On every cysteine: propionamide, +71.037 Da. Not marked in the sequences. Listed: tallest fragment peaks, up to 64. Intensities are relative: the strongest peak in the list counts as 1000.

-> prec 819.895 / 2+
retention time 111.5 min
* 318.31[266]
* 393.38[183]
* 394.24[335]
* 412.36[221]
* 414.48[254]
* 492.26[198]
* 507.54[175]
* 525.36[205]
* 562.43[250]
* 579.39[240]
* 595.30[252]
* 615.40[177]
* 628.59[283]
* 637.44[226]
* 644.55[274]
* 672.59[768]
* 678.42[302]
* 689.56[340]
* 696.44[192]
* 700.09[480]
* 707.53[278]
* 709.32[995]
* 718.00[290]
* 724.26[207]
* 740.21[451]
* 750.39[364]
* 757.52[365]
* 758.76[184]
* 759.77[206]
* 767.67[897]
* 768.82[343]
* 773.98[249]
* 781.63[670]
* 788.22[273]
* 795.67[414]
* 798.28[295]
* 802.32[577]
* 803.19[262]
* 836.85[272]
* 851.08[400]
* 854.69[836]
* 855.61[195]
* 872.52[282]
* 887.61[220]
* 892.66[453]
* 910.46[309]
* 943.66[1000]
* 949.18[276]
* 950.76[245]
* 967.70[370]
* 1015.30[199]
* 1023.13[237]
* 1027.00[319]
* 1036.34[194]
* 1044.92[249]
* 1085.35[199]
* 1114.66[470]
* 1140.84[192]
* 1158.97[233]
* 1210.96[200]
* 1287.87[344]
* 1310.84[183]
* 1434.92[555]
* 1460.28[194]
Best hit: NPVTIFSLATNEM[Oxidation]W [99%]
Modifications: oxidation on M13
Elemental formula: C74H111N17O23S
Bonds covered: 8 of 13
Protein match: Single-stranded DNA-binding protein, mitochondrial (SSBP1, Q04837)
Protein positions: 52-65
Neutral mass: 1637.775 Da
Residues the ladder does not order: N1-T4, S7-L8, N11-E12
Assignments: 412.36: b4 | 507.54: b5-H2O | 525.36: b5 | 595.30: y4 | 644.55: a6 | 672.59: b6 | 696.44: y5 | 767.67: y6 | 768.82: y6 isotope | 854.69: b8-H2O | 943.66: b9 | 967.70: y8 | 1114.66: y9 | 1140.84: b11-H2O | 1287.87: b12 | 1310.84: y11-H2O | 1434.92: b13

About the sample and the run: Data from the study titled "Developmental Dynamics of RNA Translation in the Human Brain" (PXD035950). The sample is from Homo sapiens. Recorded for this sample: material: neurons. Enzymatic digestion was performed using trypsin. Acquired on LTQ Orbitrap Velos with CID. MS2 resolution: low (0.5 m/z tolerance).